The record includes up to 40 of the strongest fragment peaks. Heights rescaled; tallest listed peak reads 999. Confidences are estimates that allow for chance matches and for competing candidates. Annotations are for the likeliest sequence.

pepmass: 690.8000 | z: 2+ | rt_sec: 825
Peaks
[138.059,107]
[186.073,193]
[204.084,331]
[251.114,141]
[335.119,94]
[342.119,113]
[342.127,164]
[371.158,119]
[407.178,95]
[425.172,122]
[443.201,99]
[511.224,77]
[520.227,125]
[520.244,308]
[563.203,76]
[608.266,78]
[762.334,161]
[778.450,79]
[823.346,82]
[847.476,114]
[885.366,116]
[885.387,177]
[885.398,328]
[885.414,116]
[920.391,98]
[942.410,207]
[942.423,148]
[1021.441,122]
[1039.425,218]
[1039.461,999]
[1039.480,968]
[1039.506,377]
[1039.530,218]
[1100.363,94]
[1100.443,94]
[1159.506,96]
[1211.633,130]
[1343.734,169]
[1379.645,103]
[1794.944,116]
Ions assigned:
1039.461,y12
942.410,y11
885.387,y10
342.127,b3
520.227,y12^2
1021.441,y12-H2O
443.201,y10^2
511.224,y12-H2O^2
Assignment: DPEPGPGGGMAHGTT (tentative)
Observed mass: 1379.585 Da

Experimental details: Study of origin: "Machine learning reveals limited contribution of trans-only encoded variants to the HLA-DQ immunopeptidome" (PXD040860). In terms of species, the sample is from Homo sapiens. The sample: run type: fraction series; strain: IHW09043; material: HLA-homozygous B lymphoblastoid cells; medium: RPMI with 15% fetal bovine serum and sodium pyruvate; extract: HLA-DQ-bound peptides (SPVL3 antibody affinity eluate); fraction: RP-HPLC fraction 15. Enzyme: none (no digestion step). MS instrument: TripleTOF 5600.